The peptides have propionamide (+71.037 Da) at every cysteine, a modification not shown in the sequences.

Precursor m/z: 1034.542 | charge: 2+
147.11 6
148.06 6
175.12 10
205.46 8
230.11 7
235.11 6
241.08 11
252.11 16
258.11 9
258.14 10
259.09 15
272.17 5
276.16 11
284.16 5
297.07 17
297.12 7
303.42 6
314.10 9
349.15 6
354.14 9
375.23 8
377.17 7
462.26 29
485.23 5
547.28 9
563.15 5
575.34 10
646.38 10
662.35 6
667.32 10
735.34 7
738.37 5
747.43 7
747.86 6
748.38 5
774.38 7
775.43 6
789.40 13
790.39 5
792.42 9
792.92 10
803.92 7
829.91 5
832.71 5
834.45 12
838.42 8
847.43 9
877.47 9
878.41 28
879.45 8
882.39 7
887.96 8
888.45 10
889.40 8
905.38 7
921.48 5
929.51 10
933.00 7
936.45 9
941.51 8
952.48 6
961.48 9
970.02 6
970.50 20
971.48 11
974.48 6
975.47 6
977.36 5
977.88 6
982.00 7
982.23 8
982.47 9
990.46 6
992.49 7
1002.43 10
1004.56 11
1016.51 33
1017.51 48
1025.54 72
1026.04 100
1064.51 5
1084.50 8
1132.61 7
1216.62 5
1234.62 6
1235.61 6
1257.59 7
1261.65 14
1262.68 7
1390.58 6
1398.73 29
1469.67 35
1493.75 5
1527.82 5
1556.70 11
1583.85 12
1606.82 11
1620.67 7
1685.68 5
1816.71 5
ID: EGQGLGKHEQGLSTALSVEK, 0.99
Molecular formula: C87H146N26O32
Backbone bonds with an ion: 16 of 19
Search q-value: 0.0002
Source protein: Splicing factor 45 (RBM17, Q96I25)
Location: 250-269
Residues whose order the peaks leave open: G4-L5, G6-K7, G11-L12
Fragment ions: 1026.04 = prec-NH3^2, 1025.54 = prec-H2O^2, 1398.73 = y13, 462.26 = y4, 1261.65 = y12, 789.40 = b8-H2O, 1583.85 = y15, 834.45 = y8, 1606.82 = b16, 276.16 = y2, 1004.56 = y10, 792.92 = y15^2 13C, 575.34 = y5, 888.45 = b18-NH3^2, 646.38 = y6, 258.14 = y2-H2O, 792.42 = y15^2, 847.43 = b17^2, 961.48 = b19^2, 877.47 = y17^2, 354.14 = b4-H2O, 936.45 = b9, 258.11 = internal-EQ, 838.42 = b17-H2O^2, 941.51 = y18^2, 887.96 = b18-H2O^2, 375.23 = y3, 230.11 = internal-EQ-CO, 1132.61 = y11, 747.43 = y7, 803.92 = b16^2, 297.12 = b3-H2O, 933.00 = y18-NH3^2, 147.11 = y1, 1234.62 = b12, 952.48 = b19-H2O^2, 970.02 = y19^2, 1064.51 = b10, 1493.75 = b15, 1216.62 = b12-H2O, 485.23 = b5, 790.39 = b8-NH3, 738.37 = b15-H2O^2

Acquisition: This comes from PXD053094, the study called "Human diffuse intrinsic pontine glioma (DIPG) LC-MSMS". The sample derives from Homo sapiens. Sample details: material: anti-Flag immunoprecipitate from whole-cell lysate; extract: Flag affinity pull-down, SDS-PAGE gel bands. Proteolysis was carried out with trypsin. For these measurements the instrument was Q Exactive HF and fragmentation was done by HCD.